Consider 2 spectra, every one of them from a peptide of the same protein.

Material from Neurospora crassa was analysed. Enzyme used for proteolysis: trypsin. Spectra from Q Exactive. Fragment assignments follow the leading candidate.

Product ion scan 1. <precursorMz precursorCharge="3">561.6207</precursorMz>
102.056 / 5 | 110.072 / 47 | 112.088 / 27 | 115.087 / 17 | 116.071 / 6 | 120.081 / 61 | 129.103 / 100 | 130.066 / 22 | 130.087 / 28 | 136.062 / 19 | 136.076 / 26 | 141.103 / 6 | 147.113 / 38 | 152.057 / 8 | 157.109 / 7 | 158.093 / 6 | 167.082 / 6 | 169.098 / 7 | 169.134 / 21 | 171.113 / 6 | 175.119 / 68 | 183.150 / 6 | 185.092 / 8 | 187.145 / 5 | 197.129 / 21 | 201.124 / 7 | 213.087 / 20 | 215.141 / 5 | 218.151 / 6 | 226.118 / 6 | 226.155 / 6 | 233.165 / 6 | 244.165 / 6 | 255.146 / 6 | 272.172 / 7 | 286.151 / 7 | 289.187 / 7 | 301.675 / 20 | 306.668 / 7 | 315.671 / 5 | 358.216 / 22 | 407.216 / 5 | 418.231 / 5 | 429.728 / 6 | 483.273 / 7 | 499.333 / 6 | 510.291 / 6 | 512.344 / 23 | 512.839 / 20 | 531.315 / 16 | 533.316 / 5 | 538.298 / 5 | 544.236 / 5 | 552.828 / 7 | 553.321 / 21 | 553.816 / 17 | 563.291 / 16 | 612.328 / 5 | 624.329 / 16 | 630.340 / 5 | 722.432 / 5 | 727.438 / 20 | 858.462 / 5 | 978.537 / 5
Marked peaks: 147.113 -> y1 +K | 218.151 -> y2 +A | 289.187 -> y3 +A | 418.231 -> y4 +E | 531.315 -> y5 +L | 727.438 -> y7 +PV | 286.151 -> b2 +RE | 129.103 -> y1-18 | 130.087 -> y1-17 | 201.124 -> y2-17 | 483.273 -> b4-98 | 630.340 -> b5-98 | 315.671 -> b5-98^2 | 429.728 -> b7-98^2 | 510.291 -> PVLEA internal | 102.056 -> imm. E | 112.088 -> imm. R-17 | 120.081 -> imm. F
Proposed peptides:
* RES(ph)KFIDPVLEAAK: 99%

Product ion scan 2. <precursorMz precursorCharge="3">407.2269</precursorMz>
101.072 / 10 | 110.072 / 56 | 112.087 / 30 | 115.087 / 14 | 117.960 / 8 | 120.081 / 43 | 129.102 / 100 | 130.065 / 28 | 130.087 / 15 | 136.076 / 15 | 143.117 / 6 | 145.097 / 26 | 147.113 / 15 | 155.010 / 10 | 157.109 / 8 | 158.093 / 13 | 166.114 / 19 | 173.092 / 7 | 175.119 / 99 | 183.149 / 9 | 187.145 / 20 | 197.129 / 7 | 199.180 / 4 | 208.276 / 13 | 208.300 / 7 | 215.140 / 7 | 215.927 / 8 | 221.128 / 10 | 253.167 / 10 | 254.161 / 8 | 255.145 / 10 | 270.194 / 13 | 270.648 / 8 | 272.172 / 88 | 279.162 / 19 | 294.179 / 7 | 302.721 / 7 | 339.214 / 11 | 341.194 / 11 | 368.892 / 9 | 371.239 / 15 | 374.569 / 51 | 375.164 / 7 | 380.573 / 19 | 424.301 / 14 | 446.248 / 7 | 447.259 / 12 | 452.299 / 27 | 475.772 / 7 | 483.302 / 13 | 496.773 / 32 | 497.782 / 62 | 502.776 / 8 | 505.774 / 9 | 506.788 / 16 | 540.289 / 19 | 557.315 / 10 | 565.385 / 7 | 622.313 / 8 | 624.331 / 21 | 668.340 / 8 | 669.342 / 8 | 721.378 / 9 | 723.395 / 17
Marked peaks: 175.119 -> y1 +R | 166.114 -> y2^2 +R | 557.315 -> y4 +PE | 279.162 -> y4^2 | 270.194 -> b2 +RL | 157.109 -> y1-18 | 158.093 -> y1-17 | 540.289 -> y4-17 | 270.648 -> y4-17^2 | 483.302 -> y8-98^2 | 253.167 -> b2-17 | 339.214 -> b3-98 | 452.299 -> b4-98 | 565.385 -> b5-98 | 374.569 -> prec-98^3 | 112.087 -> imm. R-17
Proposed peptides:
* RLS(ph)ILPERR: 99%

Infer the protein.
Cell morphogenesis protein Sog2 (NCU03360, Q1K505).

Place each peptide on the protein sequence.
RLSILPERR (429-437), RESKFIDPVLEAAK (438-451).

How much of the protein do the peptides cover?
2%, that is 23 of 1029 residues.